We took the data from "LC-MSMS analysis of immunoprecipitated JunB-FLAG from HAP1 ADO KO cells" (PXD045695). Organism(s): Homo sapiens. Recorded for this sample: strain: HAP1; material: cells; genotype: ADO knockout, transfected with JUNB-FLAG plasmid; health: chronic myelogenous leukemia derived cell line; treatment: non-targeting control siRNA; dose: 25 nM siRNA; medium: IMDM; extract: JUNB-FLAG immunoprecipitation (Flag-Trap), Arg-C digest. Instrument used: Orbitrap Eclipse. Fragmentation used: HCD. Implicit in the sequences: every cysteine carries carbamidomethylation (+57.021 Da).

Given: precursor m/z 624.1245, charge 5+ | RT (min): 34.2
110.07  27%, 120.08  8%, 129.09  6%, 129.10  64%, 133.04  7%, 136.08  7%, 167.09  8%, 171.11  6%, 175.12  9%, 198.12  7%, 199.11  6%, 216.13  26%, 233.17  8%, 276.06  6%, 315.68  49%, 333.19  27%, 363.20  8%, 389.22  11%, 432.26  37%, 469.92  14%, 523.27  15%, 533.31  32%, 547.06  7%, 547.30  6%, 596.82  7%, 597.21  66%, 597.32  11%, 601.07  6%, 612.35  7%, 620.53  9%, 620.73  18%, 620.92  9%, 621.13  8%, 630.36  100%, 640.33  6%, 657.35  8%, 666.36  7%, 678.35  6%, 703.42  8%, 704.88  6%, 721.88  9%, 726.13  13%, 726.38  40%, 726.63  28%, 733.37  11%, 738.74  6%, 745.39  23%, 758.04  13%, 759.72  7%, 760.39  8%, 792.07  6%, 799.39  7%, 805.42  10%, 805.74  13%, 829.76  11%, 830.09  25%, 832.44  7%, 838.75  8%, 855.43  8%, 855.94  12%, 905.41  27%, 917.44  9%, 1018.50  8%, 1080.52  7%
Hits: {"SKFLQVHASSGHKYSLKEALCDPTVASR": "99%"}
Molecular formula: C136H218N40O42S
Calculated monoisotopic mass: 3115.5873 Da
Bond coverage: 14 of 27
Protein match: Protein pelota homolog (PELO, Q9BRX2)
Taxon: Homo sapiens
Neutral mass: 3115.586 Da
Matched peaks: 110.07 imm H; 120.08 imm F; 133.04 imm C(cam); 136.08 imm Y; 171.11 internal VA; 175.12 y1; 198.12 b2-H2O; 199.11 b2-NH3; 216.13 b2; 276.06 internal CD; 315.68 y6++; 333.19 y3; 363.20 b3; 389.22 internal FLQ; 432.26 y4; 469.92 b13+++; 533.31 y5; 612.35 y6-H2O; 620.53 prec-H2O^5; 620.73 prec-NH3^5; 620.92 prec-NH3^5 13C; 621.13 prec-NH3^5 13C2; 630.36 y6; 640.33 b12++; 703.42 b6; 721.88 y13-NH3++; 745.39 y7; 759.72 y21+++; 805.42 y22+++; 829.76 b22+++; 830.09 b22+++ 13C; 855.43 y15++; 855.94 y15++ 13C; 905.41 y8; 1018.50 y9